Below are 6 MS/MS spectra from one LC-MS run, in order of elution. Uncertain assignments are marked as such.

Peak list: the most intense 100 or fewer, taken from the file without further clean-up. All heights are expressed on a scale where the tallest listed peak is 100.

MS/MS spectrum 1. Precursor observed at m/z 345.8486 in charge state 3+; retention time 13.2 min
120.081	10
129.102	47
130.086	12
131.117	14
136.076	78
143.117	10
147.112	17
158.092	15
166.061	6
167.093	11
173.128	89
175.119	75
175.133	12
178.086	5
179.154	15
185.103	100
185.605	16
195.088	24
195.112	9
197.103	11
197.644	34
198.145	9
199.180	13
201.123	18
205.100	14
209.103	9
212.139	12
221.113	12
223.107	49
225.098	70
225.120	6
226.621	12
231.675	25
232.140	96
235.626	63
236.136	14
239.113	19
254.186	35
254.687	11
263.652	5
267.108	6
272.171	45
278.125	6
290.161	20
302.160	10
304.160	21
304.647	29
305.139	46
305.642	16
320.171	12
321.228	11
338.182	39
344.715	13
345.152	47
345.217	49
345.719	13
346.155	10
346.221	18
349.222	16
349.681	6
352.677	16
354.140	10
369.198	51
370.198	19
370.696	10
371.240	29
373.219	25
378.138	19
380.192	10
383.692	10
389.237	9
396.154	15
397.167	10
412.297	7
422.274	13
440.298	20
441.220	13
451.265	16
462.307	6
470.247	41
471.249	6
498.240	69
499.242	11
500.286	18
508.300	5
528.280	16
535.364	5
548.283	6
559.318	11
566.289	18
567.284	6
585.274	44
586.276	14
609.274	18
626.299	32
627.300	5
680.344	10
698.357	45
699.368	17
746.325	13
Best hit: HSILDTHGR
Certainty: confident, 99%
Source protein: Arpin (ARPIN, Q7Z6K5) | Precursor neutral mass: 1034.524 Da | Residues the ladder does not order: H1-S2
Fragment matches:
  185.10 y3++
  232.14 y2
  175.12 y1
  225.10 b2
  235.63 y4++
  369.20 y3
  698.36 y6
  585.27 y5
  470.25 y4
  338.18 b3
  370.20 y3 13C
  566.29 b5
  185.61 y3++ 13C
  451.27 b4
  158.09 y1-NH3
  586.28 y5 13C
  320.17 b3-H2O
  226.62 y4-H2O++
  197.10 a2
  354.14 int DTH
  680.34 y6-H2O
  471.25 y4 13C
  349.68 y6++
  548.28 b5-H2O

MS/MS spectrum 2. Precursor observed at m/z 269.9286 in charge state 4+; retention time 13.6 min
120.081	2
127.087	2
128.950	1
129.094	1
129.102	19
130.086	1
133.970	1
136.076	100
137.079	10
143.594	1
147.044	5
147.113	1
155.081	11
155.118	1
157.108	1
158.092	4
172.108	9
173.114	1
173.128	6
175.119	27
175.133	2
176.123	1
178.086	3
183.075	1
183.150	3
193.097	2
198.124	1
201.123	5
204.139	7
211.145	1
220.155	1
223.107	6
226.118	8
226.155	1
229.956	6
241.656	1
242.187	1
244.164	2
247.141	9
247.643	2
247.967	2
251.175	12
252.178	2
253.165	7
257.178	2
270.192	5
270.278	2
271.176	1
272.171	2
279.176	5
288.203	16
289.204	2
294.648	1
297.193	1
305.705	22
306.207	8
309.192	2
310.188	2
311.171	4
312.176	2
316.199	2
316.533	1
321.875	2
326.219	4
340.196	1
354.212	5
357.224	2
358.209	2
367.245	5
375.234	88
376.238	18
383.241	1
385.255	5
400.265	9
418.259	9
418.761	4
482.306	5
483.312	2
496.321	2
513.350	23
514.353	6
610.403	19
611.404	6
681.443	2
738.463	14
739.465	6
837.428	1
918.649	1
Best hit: LKPGAPLRPK
Certainty: confident, 99%
Source protein: Filamin-A (FLNA, P21333) | Precursor neutral mass: 1075.685 Da | Residues the ladder does not order: none
Fragment matches:
  513.35 y4
  305.71 y5++
  129.10 y1-H2O
  610.40 y5
  738.46 y7
  400.27 y3
  418.26 y8++
  226.12 int PGA
  306.21 y5++ 13C
  204.14 y5+++
  739.47 y7 13C
  611.40 y5 13C
  514.35 y4 13C
  279.18 y8+++
  354.21 int KPGA
  482.31 y9++
  367.25 int PLR
  418.76 y8++ 13C
  244.16 y2
  257.18 y4++
  681.44 y6
  496.32 y4-NH3
  321.88 y9+++
  383.24 y3-NH3
  226.16 y2-H2O
  297.19 y5-NH3++
  147.11 y1
  130.09 y1-NH3
  241.66 y9++++
  242.19 b2

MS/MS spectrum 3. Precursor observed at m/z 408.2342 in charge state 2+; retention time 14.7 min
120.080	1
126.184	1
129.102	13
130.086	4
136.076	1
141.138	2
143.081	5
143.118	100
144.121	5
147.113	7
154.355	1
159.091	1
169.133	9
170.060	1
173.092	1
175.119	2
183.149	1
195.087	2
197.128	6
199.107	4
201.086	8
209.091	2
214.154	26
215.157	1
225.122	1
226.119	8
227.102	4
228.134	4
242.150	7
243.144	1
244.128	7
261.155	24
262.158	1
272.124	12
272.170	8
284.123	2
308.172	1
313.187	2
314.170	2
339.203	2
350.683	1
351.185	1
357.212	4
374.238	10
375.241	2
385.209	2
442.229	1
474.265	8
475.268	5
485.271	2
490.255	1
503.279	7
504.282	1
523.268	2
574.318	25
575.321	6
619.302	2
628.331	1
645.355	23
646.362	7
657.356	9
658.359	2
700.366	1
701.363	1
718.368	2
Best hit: QLAELNK
Certainty: confident, 99%
Source protein: Ubiquitin-conjugating enzyme E2 G1 (UBE2G1, P62253) | Precursor neutral mass: 814.454 Da | Residues the ladder does not order: Q1-L2
Fragment matches:
  214.15 a2
  574.32 y5
  261.16 y2
  129.10 y1-H2O
  374.24 y3
  147.11 y1
  503.28 y4
  244.13 y2-NH3
  242.15 b2
  575.32 y5 13C
  357.21 y3-NH3
  130.09 y1-NH3
  314.17 int LAE
  375.24 y3 13C
  485.27 y4-H2O
  313.19 b3
  442.23 b4
  215.16 a2 13C
  504.28 y4 13C
  262.16 y2 13C
  243.14 y2-H2O
  225.12 b2-NH3

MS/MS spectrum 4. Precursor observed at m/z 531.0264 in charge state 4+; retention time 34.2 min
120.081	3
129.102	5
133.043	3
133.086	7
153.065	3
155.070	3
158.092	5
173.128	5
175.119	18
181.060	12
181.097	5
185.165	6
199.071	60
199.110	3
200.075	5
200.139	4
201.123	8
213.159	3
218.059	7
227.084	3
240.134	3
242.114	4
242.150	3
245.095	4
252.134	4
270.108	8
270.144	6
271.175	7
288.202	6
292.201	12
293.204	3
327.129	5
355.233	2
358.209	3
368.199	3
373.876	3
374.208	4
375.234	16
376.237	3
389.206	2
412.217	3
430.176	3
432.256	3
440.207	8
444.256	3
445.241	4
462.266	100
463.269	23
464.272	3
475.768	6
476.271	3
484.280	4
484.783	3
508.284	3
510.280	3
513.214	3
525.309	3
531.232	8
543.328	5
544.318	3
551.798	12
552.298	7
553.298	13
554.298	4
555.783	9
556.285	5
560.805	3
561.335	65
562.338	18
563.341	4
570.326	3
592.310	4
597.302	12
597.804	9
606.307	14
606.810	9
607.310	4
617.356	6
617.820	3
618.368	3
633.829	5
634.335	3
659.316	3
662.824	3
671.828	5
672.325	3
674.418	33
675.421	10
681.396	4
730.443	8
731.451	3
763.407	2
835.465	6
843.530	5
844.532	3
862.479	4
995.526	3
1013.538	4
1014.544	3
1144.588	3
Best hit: KTESIDVMDAVGSNIVVSTR
Certainty: tentative, 50%
Next best: KTESIDVMDAVGSNIVSVTR, doubtful, 5%
These differ by one swap of neighbours.
Precursor neutral mass: 2120.076 Da
Fragment matches, taking the likeliest candidate:
  462.27 y4
  561.34 y5
  674.42 y6
  463.27 y4 13C
  562.34 y5 13C
  175.12 y1
  675.42 y6 13C
  543.33 y5-H2O
  158.09 y1-NH3
  445.24 y4-NH3
  563.34 y5 13C2
  464.27 y4 13C2
  444.26 y4-H2O

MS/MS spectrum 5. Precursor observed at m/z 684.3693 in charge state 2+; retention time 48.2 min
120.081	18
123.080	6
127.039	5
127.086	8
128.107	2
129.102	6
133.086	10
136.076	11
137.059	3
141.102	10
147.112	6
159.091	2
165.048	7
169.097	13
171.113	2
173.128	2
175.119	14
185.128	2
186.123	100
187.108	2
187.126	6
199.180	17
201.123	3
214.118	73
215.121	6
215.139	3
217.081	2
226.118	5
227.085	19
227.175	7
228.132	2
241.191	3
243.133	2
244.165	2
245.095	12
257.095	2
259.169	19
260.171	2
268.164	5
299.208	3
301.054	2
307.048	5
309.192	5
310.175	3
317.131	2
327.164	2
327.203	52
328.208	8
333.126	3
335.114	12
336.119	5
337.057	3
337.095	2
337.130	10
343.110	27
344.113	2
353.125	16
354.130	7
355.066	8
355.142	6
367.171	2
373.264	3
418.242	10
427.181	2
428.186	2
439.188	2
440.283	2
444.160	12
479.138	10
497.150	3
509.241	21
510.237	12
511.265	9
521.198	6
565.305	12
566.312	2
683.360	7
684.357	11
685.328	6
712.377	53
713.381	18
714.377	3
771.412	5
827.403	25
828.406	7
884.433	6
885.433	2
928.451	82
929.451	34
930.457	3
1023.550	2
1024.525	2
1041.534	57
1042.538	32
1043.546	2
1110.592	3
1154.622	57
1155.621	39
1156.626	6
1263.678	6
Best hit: NVLITDFFGSVR
Certainty: confident, 99%
Source protein: GPI-anchor transamidase (PIGK, Q92643) | Precursor neutral mass: 1366.724 Da | Residues the ladder does not order: N1-V2, G9-V11
Fragment matches:
  186.12 a2
  928.45 y8
  214.12 b2
  1154.62 y10
  1041.53 y9
  712.38 y6
  327.20 b3
  1155.62 y10 13C
  929.45 y8 13C
  1042.54 y9 13C
  827.40 y7
  120.08 imm F
  713.38 y6 13C
  199.18 int LI-CO
  175.12 y1
  169.10 int SV-H2O
  565.31 y5
  418.24 y4
  328.21 b3 13C
  227.18 int LI
  828.41 y7 13C
  1156.63 y10 13C2
  187.13 a2 13C
  215.12 b2 13C
  309.19 b3-H2O
  310.18 b3-NH3
  930.46 y8 13C2
  299.21 a3
  215.14 int IT
  217.08 int TD
  1043.55 y9 13C2
  187.11 int SV
  440.28 b4
  566.31 y5 13C

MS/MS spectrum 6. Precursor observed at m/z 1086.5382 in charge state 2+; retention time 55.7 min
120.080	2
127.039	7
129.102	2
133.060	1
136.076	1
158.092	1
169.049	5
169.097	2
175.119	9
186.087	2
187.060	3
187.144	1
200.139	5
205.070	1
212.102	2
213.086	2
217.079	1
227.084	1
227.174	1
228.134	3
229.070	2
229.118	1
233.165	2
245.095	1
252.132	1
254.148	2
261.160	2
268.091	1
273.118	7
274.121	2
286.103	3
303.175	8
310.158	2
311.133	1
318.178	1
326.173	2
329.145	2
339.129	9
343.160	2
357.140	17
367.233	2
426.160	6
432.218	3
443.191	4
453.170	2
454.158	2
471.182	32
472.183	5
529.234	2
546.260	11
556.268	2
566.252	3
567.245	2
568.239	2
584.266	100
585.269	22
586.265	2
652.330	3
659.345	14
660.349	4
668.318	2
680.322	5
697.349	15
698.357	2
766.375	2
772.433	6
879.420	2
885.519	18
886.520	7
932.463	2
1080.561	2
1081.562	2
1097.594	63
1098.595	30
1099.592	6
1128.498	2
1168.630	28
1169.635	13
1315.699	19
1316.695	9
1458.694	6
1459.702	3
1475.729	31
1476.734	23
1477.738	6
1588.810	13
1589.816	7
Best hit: (-17.03)-QSSANLLC(+57.02)FAPDLIINEQR
Certainty: confident, 99%
Source protein: Glucocorticoid receptor (NR3C1, P04150) | Precursor neutral mass: 2171.062 Da | Residues the ladder does not order: Q1-S3, P11-D12
Fragment matches:
  584.27 b6
  1097.59 y9
  471.18 b5
  1475.73 y12
  1098.60 y9 13C
  1168.63 y10
  1476.73 y12 13C
  585.27 b6 13C
  1315.70 y11
  885.52 y7
  357.14 b4
  697.35 b7
  659.35 y5
  1588.81 y13
  1169.64 y10 13C
  546.26 y4
  1316.70 y11 13C
  339.13 b4-H2O
  175.12 y1
  303.18 y2
  886.52 y7 13C
  1589.82 y13 13C
  273.12 int SAN
  1458.69 y12-NH3
  1477.74 y12 13C2
  772.43 y6
  1099.59 y9 13C2
  472.18 b5 13C
  680.32 b7-NH3
  200.14 int NL-CO
  660.35 y5 13C
  443.19 a5
  228.13 int NL
  1459.70 y12-NH3 13C
  286.10 b3
  566.25 b6-H2O
  432.22 y3
  567.25 b6-NH3
  1080.56 y9-NH3
  1081.56 y9-NH3 13C
  120.08 imm F
  329.15 a4
  186.09 int AN
  529.23 y4-NH3
  698.36 b7 13C
  453.17 b5-H2O
  556.27 a6
  213.09 int PD
  169.10 int AP
  454.16 b5-NH3
  274.12 int LC(+57.02)
  326.17 int PDL
  268.09 b3-H2O
  227.17 int LL
  229.12 int DL
  158.09 y1-NH3

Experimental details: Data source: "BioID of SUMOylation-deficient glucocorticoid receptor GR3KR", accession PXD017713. Derived from Homo sapiens. Conditions of this sample: strain: Flp-In 293 T-REx; material: cells; genotype: BirA*-GR3KR SUMOylation-deficient glucocorticoid receptor (K277,293,703R), tetracycline-inducible; treatment: vehicle (ethanol); time: 6 h; extract: Strep-Tactin biotin pull-down. Enzyme used for proteolysis: trypsin. The spectra come from LTQ Orbitrap Elite, and fragmentation was by HCD.